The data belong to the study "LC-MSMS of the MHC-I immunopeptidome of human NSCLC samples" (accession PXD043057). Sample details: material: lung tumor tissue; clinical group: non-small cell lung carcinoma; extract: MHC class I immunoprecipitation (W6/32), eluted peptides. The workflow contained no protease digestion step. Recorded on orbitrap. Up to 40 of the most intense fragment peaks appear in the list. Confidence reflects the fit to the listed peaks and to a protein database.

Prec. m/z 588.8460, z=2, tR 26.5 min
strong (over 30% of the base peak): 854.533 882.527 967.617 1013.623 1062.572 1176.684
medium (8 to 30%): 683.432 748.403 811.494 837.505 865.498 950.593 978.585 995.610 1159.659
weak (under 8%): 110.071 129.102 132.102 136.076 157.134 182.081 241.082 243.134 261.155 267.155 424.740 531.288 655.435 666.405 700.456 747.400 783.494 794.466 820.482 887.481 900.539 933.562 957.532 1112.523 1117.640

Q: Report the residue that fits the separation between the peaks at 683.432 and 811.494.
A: The residue matching the gap of 128.062 is glutamine (Q), residue mass 128.059.

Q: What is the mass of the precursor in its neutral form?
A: Taking the proton mass 1.00728 off the m/z and then multiplying by 2 gives 1175.677 Da.

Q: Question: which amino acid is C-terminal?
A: Tyrosine, Y.

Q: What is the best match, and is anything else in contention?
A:
1. RRKIEQAIY - 99%

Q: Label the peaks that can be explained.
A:
136.076  Imm-Y
182.081  y(1)
655.435  a(5)
666.405  b(5)-NH3
683.432  b(5)
783.494  a(6)
794.466  b(6)-NH3
811.494  b(6)
854.533  a(7)
865.498  b(7)-NH3
882.527  b(7)
967.617  a(8)
978.585  b(8)-NH3
995.610  b(8)
1176.684  p

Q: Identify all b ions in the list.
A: b5, b6, b7 and b8.

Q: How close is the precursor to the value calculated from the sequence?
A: The calculated m/z comes out at 588.8460, for an error of 0.0 ppm.

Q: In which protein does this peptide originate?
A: Schlafen family member 11 (SLFN11, Q7Z7L1), residues 271 to 279.

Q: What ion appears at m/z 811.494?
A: The peak at m/z 811.494 is assigned to b(6), which represents the first 6 residues (RRKIEQ), charge 1+.